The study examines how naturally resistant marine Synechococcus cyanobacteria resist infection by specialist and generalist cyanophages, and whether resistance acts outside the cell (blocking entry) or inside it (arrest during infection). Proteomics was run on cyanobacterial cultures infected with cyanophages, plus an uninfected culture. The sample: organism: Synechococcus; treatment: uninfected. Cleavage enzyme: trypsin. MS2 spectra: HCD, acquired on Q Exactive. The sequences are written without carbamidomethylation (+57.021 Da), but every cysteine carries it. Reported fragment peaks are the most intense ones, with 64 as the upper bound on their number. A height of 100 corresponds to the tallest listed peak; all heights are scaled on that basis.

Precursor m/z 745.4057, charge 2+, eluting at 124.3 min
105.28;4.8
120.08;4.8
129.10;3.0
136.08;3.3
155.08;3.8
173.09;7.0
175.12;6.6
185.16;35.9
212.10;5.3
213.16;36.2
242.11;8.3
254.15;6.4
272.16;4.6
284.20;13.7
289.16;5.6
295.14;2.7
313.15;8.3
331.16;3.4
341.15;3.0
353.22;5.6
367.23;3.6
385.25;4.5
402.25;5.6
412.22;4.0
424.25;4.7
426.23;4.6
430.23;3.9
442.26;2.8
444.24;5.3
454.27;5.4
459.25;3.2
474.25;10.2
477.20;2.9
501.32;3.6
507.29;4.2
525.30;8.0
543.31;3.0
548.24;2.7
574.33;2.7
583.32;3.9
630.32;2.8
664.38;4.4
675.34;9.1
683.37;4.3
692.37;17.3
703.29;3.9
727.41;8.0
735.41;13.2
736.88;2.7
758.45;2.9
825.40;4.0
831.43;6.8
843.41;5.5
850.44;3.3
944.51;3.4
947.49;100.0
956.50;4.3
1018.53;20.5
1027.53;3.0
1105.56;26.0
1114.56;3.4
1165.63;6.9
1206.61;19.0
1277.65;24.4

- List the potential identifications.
  LVATSAPDAYVINR
Assignment confidence: 99%

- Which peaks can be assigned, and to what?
  947.49 [y8] | 213.16 [b2] | 185.16 [a2] | 1105.56 [y10] | 1277.65 [y12] | 1018.53 [y9] | 1206.61 [y11] | 284.20 [b3] | 735.41 [y6] | 474.25 [y8^2] | 525.30 [b6-18] | 173.09 [internal AT] | 175.12 [y1] | 254.15 [internal VAT-18] | 402.25 [y3] | 289.16 [y2] | 454.27 [b5-18] | 272.16 [internal VAT] | 385.25 [b4] | 664.38 [y5] | 155.08 [internal AT-18] | 501.32 [y4] | 367.23 [b4-18] | 331.16 [internal ATSA] | 850.44 [y7] | 136.08 [immonium Y] | 543.31 [b6] | 630.32 [y12-18^2] | 736.88 [precursor-17^2]

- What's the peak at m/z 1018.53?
  The peak at m/z 1018.53 is y9: the last 9 residues (APDAYVINR), charge 1+.

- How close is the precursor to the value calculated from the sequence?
  Referenced to the computed m/z of 745.4041, the error is +2.1 ppm.

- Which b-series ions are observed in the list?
  b2, b3, b4 and b6.

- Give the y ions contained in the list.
  y1, y2, y3, y4, y5, y6, y7, y8, y9, y10, y11 and y12.